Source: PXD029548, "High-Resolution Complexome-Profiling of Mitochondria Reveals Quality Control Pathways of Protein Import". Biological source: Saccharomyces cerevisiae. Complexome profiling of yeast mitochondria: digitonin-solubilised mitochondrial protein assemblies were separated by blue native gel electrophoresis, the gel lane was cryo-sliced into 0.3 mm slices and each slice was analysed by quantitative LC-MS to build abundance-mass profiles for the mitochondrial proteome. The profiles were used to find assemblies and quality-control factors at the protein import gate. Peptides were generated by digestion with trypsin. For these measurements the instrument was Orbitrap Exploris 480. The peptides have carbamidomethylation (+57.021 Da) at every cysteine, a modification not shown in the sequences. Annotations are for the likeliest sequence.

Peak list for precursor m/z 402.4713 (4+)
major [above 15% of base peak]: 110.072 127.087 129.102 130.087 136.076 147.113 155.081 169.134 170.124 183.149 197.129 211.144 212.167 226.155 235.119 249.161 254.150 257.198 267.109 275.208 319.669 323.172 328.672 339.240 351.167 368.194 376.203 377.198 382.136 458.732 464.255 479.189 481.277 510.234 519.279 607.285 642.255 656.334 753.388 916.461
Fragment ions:
  110.072 immonium H
  127.087 a2
  129.102 y1-18
  130.087 y1-17
  136.076 immonium Y
  147.113 y1
  155.081 b2
  169.134 PV-28 internal
  183.149 PL-28 internal
  197.129 PV internal
  211.144 PL internal
  226.155 a3
  235.119 PH internal
  254.150 b3
  257.198 y2-18
  267.109 HE internal
  275.208 y2
  319.669 y5-18^2+
  328.672 y5^2+
  368.194 y6-18^2+
  376.203 y9^3+
  377.198 y6^2+
  382.136 HED internal
  458.732 y7^2+
  464.255 b5-17
  479.189 PHED internal
  481.277 b5
  510.234 HEDK internal
  519.279 y4
  607.285 PHEDK internal
  656.334 y5
  753.388 y6
  916.461 y7
Top candidate: GPVINPLYPHEDKK (confidence 0.99)
Modifications: none | Chemical formula: C74H115N19O21 | Explained intensity: 90% | Backbone bonds with an ion: 9 of 13 | Taxon: Saccharomyces cerevisiae | Measured neutral mass: 1605.856 Da